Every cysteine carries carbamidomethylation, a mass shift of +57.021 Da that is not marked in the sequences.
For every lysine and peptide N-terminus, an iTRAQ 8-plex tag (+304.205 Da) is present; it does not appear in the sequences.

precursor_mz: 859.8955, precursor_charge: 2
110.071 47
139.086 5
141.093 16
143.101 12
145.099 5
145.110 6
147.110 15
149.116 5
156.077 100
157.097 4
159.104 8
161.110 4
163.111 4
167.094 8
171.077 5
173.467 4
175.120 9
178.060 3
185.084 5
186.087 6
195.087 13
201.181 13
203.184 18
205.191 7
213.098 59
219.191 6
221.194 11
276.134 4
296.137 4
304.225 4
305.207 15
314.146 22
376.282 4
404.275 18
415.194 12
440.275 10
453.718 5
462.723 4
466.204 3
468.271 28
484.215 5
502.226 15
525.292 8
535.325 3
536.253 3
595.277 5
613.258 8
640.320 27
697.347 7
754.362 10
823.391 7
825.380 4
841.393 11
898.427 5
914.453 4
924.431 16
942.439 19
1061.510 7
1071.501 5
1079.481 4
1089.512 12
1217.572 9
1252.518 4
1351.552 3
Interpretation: YGDGGSTFQSTTGH
Confidence: 99%
Alternatives: none
Monoisotopic mass: 1717.7850 Da
Error: -5.0 ppm
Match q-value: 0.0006
Observed mass: 1717.776 Da
Specificity: one end was not made by the enzyme
Assignments: [(110.071, "imm(H)"), (156.077, "y1"), (195.087, "y2-H2O"), (213.098, "y2"), (276.134, "internal FQ"), (296.137, "y3-H2O"), (314.146, "y3"), (415.194, "y4"), (440.275, "a1"), (468.271, "b1"), (484.215, "y5-H2O"), (502.226, "y5"), (525.292, "b2"), (613.258, "y6-NH3"), (640.320, "b3"), (697.347, "b4"), (754.362, "b5"), (823.391, "b6-H2O"), (841.393, "b6"), (914.453, "a7"), (924.431, "b7-H2O"), (942.439, "b7"), (1071.501, "b8-H2O"), (1079.481, "y11"), (1089.512, "b8"), (1217.572, "b9")]

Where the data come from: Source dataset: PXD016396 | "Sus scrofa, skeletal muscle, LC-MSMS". The origin of the sample is Sus scrofa domesticus. The sample: run type: fraction series; strain: Duroc x Landrace x Large White crossbred; material: longissimus dorsi skeletal muscle; multiplexed diets: control (1.31% lysine), lysine deficiency (0.83% lysine), lysine rescue, pooled reference; fraction: 8. The proteins were cleaved with trypsin. Instrument and fragmentation method: Orbitrap Fusion, HCD.